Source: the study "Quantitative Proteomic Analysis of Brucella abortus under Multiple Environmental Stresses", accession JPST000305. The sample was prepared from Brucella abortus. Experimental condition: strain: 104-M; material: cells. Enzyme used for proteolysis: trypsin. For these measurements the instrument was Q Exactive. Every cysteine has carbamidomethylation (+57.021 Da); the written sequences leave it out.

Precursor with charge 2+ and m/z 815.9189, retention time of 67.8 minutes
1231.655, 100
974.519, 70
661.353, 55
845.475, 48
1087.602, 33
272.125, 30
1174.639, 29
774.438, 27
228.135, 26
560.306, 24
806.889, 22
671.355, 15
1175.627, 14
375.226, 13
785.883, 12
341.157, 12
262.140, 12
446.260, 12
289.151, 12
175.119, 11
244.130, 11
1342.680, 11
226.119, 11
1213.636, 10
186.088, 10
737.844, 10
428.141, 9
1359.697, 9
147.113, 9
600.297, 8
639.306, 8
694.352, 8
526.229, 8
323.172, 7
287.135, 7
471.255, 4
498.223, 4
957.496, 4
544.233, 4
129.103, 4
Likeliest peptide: GDVQGSIEAITNALDK, secure
Modified residues: none
Precursor mass error: +1.4 ppm
Share of listed intensity explained: 79%
Bonds covered: 13 of 15
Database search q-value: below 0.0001
Protein match: Translation initiation factor IF-2 (infB, Q57AA0)
Residues: 765-780
Organism: Brucella abortus
Residues whose order the peaks leave open: G1-V3
Peaks accounted for:
1231.655, 100 y12
974.519, 70 y9
661.353, 55 y6
845.475, 48 y8
1087.602, 33 y10
272.125, 30 b3
1174.639, 29 y11
774.438, 27 y7
228.135, 26 int VQ
560.306, 24 y5
806.889, 22 unassigned
671.355, 15 y13-H2O^2
1175.627, 14 unassigned
375.226, 13 y3
785.883, 12 unassigned
341.157, 12 unassigned
262.140, 12 y2
446.260, 12 y4
289.151, 12 unassigned
175.119, 11 unassigned
244.130, 11 a3
1342.680, 11 y13-NH3
226.119, 11 unassigned
1213.636, 10 y12-H2O
186.088, 10 int QG
737.844, 10 unassigned
428.141, 9 unassigned
1359.697, 9 unassigned
147.113, 9 y1
600.297, 8 unassigned
639.306, 8 b7-H2O
694.352, 8 unassigned
526.229, 8 b6-H2O
323.172, 7 unassigned
287.135, 7 int TNA
471.255, 4 unassigned
498.223, 4 unassigned
957.496, 4 y9-NH3
544.233, 4 b6
129.103, 4 y1-H2O